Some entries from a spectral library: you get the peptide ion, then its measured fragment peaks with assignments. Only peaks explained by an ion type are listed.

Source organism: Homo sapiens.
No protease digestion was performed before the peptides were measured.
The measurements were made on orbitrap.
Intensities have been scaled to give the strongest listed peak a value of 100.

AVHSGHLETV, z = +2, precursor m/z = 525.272
'74.061','21' = T immonium
'84.045','11' = E-H2O immonium
'86.097','93' = L/I immonium
'102.056','9' = E immonium
'110.072','100' = H immonium
'118.087','36' = y1
'143.118','75' = a2
'171.114','17' = b2
'201.124','22' = y2-H2O
'213.087','10' = internal ET-H2O
'219.135','79' = y2
'225.099','9' = internal HS
'231.098','10' = internal ET
'243.134','12' = internal LE
'282.120','24' = internal HSG
'290.162','24' = b3-H2O
'295.147','44' = b6++
'308.173','44' = b3
'351.690','47' = b7++
'395.204','24' = b4
'416.210','58' = b8++
'419.180','33' = internal HSGH
'431.215','31' = y8-H2O++
'440.219','28' = y8++
'457.730','22' = b9-H2O++
'466.735','16' = b9++
'561.290','35' = a6
'589.286','82' = b6
'674.376','14' = a7
'702.372','20' = b7
'742.375','11' = y7
'831.417','16' = b8
'879.432','14' = y8
Probability correct: 0.99

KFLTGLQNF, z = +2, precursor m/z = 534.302
'84.045','25' = Q-NH3 immonium
'84.081','37' = K-NH3 immonium
'86.097','94' = L/I immonium
'87.056','11' = N immonium
'101.072','23' = Q immonium
'120.081','100' = F immonium
'166.087','46' = y1
'263.104','18' = y2-NH3
'272.161','9' = internal LTG
'280.130','14' = y2
'299.172','6' = internal GLQ
'371.244','11' = b3-H2O
'389.256','12' = b3
'390.175','9' = y3-H2O
'472.292','9' = b4-H2O
'490.303','9' = b4
'547.323','25' = b5
'632.413','7' = a6
'642.396','9' = b6-H2O
'660.411','33' = b6
'788.467','18' = b7
'885.483','6' = b8-NH3
Probability correct: 0.99